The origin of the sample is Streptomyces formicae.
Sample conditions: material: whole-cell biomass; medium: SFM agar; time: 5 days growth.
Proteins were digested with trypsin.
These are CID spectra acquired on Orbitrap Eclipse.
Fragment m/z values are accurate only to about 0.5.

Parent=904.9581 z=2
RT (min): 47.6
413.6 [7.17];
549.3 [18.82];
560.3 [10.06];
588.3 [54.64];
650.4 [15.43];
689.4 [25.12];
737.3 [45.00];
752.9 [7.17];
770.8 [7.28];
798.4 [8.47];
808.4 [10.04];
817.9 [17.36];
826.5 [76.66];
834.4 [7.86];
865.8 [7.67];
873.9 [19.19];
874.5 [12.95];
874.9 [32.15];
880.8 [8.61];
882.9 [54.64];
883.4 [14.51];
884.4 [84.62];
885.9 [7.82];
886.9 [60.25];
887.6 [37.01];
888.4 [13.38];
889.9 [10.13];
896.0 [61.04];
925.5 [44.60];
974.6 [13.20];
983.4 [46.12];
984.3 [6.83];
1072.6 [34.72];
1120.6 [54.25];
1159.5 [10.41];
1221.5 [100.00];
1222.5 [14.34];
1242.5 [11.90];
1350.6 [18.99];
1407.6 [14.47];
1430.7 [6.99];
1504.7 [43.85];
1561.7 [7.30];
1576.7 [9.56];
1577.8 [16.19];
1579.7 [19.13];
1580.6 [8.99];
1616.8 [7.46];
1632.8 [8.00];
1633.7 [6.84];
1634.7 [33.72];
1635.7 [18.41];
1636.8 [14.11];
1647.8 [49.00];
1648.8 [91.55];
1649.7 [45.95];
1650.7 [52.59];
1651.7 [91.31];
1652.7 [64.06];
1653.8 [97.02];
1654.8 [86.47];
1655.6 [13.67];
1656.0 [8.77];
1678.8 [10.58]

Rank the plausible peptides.
[+304.2071]-PGETHVFSTSTGER
Assignment confidence: confident

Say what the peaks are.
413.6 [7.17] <?>;
549.3 [18.82] <y_5>;
560.3 [10.06] <a_3>;
588.3 [54.64] <b_3>;
650.4 [15.43] <y_6>;
689.4 [25.12] <b_4>;
737.3 [45.00] <y_7>;
752.9 [7.17] <?>;
770.8 [7.28] <?>;
798.4 [8.47] <a_5>;
808.4 [10.04] <b_5-H2O>;
817.9 [17.36] <b_13^2+>;
826.5 [76.66] <b_5>;
834.4 [7.86] <?>;
865.8 [7.67] <?>;
873.9 [19.19] <?>;
874.5 [12.95] <?>;
874.9 [32.15] <?>;
880.8 [8.61] <?>;
882.9 [54.64] <?>;
883.4 [14.51] <?>;
884.4 [84.62] <y_8>;
885.9 [7.82] <?>;
886.9 [60.25] <?>;
887.6 [37.01] <?>;
888.4 [13.38] <?>;
889.9 [10.13] <?>;
896.0 [61.04] <prec-H2O^2+>;
925.5 [44.60] <b_6>;
974.6 [13.20] <?>;
983.4 [46.12] <y_9>;
984.3 [6.83] <y_9 isotope>;
1072.6 [34.72] <b_7>;
1120.6 [54.25] <y_10>;
1159.5 [10.41] <b_8>;
1221.5 [100.00] <y_11>;
1222.5 [14.34] <y_11 isotope>;
1242.5 [11.90] <b_9-H2O>;
1350.6 [18.99] <y_12>;
1407.6 [14.47] <y_13>;
1430.7 [6.99] <b_11-H2O>;
1504.7 [43.85] <?>;
1561.7 [7.30] <?>;
1576.7 [9.56] <?>;
1577.8 [16.19] <?>;
1579.7 [19.13] <?>;
1580.6 [8.99] <?>;
1616.8 [7.46] <b_13-H2O>;
1632.8 [8.00] <?>;
1633.7 [6.84] <?>;
1634.7 [33.72] <b_13>;
1635.7 [18.41] <b_13 isotope>;
1636.8 [14.11] <?>;
1647.8 [49.00] <?>;
1648.8 [91.55] <?>;
1649.7 [45.95] <?>;
1650.7 [52.59] <?>;
1651.7 [91.31] <?>;
1652.7 [64.06] <?>;
1653.8 [97.02] <?>;
1654.8 [86.47] <?>;
1655.6 [13.67] <?>;
1656.0 [8.77] <?>;
1678.8 [10.58] <?>

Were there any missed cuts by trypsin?
Zero missed sites.

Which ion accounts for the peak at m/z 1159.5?
The identity of the m/z 1159.5 peak is b_8: the first 8 residues (PGETHVFS), charge 1+.

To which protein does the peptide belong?
Sn-glycerol-3-phosphate ABC transporter ATP-binding protein UgpC (ugpC, A0ABY3WX98), residues 362 to 375; it is shared, with other genes numbering 1.